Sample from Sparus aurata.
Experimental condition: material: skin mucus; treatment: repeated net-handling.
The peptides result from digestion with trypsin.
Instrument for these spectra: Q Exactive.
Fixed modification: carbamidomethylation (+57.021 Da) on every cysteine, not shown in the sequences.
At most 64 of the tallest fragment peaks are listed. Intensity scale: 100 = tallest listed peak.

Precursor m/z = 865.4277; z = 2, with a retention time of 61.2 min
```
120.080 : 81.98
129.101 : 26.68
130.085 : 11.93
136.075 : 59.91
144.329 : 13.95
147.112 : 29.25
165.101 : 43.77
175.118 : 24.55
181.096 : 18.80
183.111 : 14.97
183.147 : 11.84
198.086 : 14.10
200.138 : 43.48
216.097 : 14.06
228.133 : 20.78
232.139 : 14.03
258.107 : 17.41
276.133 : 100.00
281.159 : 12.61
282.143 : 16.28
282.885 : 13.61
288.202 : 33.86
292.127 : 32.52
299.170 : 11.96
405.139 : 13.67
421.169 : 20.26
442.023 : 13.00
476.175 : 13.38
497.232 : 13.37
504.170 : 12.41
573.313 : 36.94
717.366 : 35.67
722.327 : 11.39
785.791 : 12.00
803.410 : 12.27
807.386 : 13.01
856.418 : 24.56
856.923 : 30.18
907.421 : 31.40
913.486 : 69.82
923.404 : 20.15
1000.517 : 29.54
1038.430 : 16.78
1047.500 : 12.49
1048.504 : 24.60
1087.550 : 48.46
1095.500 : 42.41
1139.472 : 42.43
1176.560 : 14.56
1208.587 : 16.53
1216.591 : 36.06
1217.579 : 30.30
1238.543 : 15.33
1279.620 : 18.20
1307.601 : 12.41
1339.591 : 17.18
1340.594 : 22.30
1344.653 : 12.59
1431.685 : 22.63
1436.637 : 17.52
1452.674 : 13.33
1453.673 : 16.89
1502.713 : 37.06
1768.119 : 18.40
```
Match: QVASQESSPVGSPMLGR
Est. probability: 99%
Lower-ranked matches: none found
Intensity explained: 34%; Bond coverage: 11 of 16; Protein: La ribonucleoprotein 6, translational regulator a (LARP6, A0A671XEV5); Location: 635-651; Measured neutral mass: 1728.841 Da; Order taken from the database: Q1-V2, P9-V10, G11-S12, P13-L15
Peak annotations: y1 175.118, a2 200.138, b2 228.133, y2 232.139, b3-H2O 281.159, b3-NH3 282.143, b3 299.170, b5-NH3 497.232, y5 573.313, y7 717.366, prec-H2O^2+ 856.418, prec-H2O^2+ M+1 856.923, y9 913.486, y10 1000.517, y11 1087.550, y12 1216.591, y13 1344.653, y14 1431.685, y15 1502.713